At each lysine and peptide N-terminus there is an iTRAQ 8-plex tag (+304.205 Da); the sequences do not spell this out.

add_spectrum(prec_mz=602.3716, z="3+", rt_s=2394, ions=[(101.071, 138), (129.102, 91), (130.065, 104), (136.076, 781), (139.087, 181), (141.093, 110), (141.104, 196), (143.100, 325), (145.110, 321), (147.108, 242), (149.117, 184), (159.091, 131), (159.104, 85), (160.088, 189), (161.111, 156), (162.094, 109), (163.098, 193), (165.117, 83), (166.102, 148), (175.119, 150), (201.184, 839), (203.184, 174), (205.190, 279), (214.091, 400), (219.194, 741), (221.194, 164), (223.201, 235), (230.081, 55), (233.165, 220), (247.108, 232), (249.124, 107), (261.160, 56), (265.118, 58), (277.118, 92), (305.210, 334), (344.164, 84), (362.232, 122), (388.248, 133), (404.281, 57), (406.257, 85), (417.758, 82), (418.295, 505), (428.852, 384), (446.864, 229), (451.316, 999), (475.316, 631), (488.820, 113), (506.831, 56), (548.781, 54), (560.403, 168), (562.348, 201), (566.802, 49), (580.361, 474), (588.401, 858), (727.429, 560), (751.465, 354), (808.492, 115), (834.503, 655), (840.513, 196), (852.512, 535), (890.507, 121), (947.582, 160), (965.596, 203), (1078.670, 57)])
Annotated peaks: y1 451.316 | y2 580.361 | y3 727.429 | y4 840.513 | b1 418.295 | b2 475.316 | b3 588.401 | b4 751.465 | b5 852.512 | b6 965.596 | b7 1078.670 | y2-H2O 562.348 | b5-H2O 834.503 | b6-H2O 947.582 | a3 560.403 | LF-CO internal 233.165 | YT-H2O internal 247.108 | FE-CO internal 249.124 | LF internal 261.160 | YT internal 265.118 | FE internal 277.118 | imm Y 136.076 | cleaved tag 305.210
Ranking:
- LGIYTILFEK (99%)
Mods: only the fixed ones; Precursor mass error: -1.7 ppm; Matched intensity: 52%; Cleavages seen: 9 of 9; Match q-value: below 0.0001; From protein: Solute carrier family 25 member 11 (A0A3Q1EJX2); Residues: 89-98; Species: Acanthochromis polyacanthus; Neutral mass: 1804.093 Da

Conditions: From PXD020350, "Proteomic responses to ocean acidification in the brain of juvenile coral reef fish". Sample: Acanthochromis polyacanthus. The study examines how elevated CO2 (short-term, long-term developmental and inter-generational exposure) affects the brain proteome of 5-week-old juvenile spiny damselfish whose parents were either behaviourally sensitive or tolerant to elevated CO2. Pools of three brains per treatment and parental phenotype were labelled with iTRAQ 8-plex, giving two experiments (two family lines) each mixing four CO2 treatments for two parental phenotypes. Sample conditions: material: whole brain; time: juvenile, 5 weeks old; extract: protein, tryptic peptides, SCX fractionated; mixed channels: control and elevated CO2 (short-term, long-term, inter-generational) for sensitive and tolerant parental phenotypes. Cleaved with trypsin. Instrument = Q Exactive HF.